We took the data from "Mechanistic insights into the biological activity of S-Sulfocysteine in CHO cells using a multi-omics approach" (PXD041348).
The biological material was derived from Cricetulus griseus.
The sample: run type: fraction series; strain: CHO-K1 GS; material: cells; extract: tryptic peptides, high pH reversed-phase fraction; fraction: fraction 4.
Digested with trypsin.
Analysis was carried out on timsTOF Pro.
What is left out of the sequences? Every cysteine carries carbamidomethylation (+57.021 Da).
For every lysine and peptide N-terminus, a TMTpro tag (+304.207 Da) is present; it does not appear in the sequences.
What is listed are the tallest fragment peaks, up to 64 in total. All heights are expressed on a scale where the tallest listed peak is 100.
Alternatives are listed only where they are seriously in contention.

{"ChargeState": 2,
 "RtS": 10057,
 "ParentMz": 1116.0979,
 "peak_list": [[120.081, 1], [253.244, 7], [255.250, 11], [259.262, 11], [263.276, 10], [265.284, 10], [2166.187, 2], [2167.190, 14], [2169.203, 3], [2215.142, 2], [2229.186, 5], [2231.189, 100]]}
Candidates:
1) LAM[+15.9949]QEFMILPVGASTFR: very weak, 30%
2) LAMQEFM[+15.9949]ILPVGASTFR: very weak, 25%
3) something else: weak, 45%
The peaks do not settle the modification site.
Ions assigned for the first candidate: 120.081 (imm. F), 2231.189 (precursor)